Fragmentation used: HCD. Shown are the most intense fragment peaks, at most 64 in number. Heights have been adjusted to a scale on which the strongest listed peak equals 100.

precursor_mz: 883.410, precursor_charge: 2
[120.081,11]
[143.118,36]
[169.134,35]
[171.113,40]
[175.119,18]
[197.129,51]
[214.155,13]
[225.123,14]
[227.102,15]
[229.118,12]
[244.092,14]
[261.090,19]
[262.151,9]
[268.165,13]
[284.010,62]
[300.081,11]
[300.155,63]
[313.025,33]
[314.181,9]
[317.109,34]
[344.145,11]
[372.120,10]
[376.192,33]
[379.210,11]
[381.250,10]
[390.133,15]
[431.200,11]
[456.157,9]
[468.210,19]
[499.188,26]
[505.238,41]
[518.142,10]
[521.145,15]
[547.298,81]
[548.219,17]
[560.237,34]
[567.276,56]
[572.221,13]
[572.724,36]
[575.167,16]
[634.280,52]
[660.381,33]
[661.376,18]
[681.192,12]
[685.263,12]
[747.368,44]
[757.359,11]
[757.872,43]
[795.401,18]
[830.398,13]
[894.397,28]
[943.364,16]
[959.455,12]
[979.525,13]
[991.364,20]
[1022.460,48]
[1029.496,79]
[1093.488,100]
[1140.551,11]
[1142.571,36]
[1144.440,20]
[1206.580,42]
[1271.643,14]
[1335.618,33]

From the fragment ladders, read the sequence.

The precursor's neutral mass is 1764.805 Da, given m/z 883.410 and charge 2+.

With water plus a proton (19.018) as the starting point, the y ladder from the C-terminus reads:
y1 175.119: +156.101 = R
y2 262.151: +87.032 = S
y3 376.192: +114.041 = N
y4 505.238: +129.046 = E
y5 634.280: +129.042 = E
y6 747.368: +113.088 = L/I
y7 894.397: +147.029 = M(+15.99)
y8 1022.460: +128.063 = Q
y9 1093.488: +71.028 = A
y10 1206.580: +113.092 = L/I
y11 1335.618: +129.038 = E
Intact peptide (MH+) less the final y ion: 430.19 = residues not identified by this step

b ions, from the N-terminus, starting at a proton (1.007):
b2 171.113: +170.106 = possibly A + V, or G + L/I
b3 300.155: +129.042 = E
b4 431.200: +131.045 = M
b5 560.237: +129.037 = E

So far the sequence reads [gap 170.106]EMELAQM[+15.9949]LEENSR, with masses in place of the unread parts. L stands for leucine or isoleucine, which have the same mass.

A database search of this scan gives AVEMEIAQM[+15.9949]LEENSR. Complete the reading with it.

AV weighs 170.106, for the gap of 170.106.
The whole peptide comes to 1764.802 Da, against 1764.805 measured.

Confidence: almost certain
Matched peaks:
| m/z | ion |
|---|---|
| 175.119 | y1 +R |
| 262.151 | y2 +S |
| 376.192 | y3 +N |
| 505.238 | y4 +E |
| 634.280 | y5 +E |
| 747.368 | y6 +L |
| 894.397 | y7 +M[+15.9949] |
| 1022.460 | y8 +Q |
| 1093.488 | y9 +A |
| 1206.580 | y10 +I |
| 1335.618 | y11 +E |
| 171.113 | b2 +AV |
| 300.155 | b3 +E |
| 431.200 | b4 +M |
| 560.237 | b5 +E |
| 830.398 | y7-CH4SO |
| 1029.496 | y9-CH4SO |
| 143.118 | a2 |
| 372.120 | internal EME-H2O |
| 390.133 | internal EME |